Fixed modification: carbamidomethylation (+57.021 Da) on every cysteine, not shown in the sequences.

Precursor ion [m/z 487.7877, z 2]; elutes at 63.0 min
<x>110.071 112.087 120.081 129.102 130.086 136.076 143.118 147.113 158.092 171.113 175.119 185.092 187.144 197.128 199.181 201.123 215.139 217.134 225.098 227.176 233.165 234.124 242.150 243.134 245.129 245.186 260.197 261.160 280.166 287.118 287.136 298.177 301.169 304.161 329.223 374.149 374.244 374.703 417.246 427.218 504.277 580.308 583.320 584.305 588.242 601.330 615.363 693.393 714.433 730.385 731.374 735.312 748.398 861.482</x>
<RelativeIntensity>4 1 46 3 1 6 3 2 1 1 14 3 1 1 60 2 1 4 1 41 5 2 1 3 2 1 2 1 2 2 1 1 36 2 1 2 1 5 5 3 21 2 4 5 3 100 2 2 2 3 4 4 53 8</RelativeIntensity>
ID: LLFPSIER, probability 99%
Mods: none
Elemental formula: C46H75N11O12
Theoretical neutral mass: 973.5597 Da
Precursor mass error: +1.2 ppm
Intensity explained: 90%
Bonds covered: 7 of 7
Labelled peaks:
| m/z | ion |
|---|---|
| 112.087 | immonium R-NH3 |
| 120.081 | immonium F |
| 158.092 | y1-NH3 |
| 175.119 | y1 |
| 185.092 | internal PS |
| 199.181 | a2 |
| 201.123 | internal SI |
| 215.139 | internal IE-CO |
| 217.134 | internal FP-CO |
| 227.176 | b2 |
| 233.165 | internal LF-CO |
| 243.134 | internal IE |
| 245.129 | internal FP |
| 261.160 | internal LF |
| 280.166 | internal PSI-H2O |
| 287.136 | y2-NH3 |
| 298.177 | internal PSI |
| 301.169 | y5++ |
| 304.161 | y2 |
| 374.244 | b3 |
| 374.703 | y6++ |
| 417.246 | y3 |
| 427.218 | internal PSIE |
| 504.277 | y4 |
| 583.320 | y5-H2O |
| 584.305 | y5-NH3 |
| 601.330 | y5 |
| 730.385 | y6-H2O |
| 731.374 | y6-NH3 |
| 748.398 | y6 |
| 861.482 | y7 |

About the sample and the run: Cleaved with trypsin. Mass spectrometer Orbitrap Exploris 480, fragmentation HCD.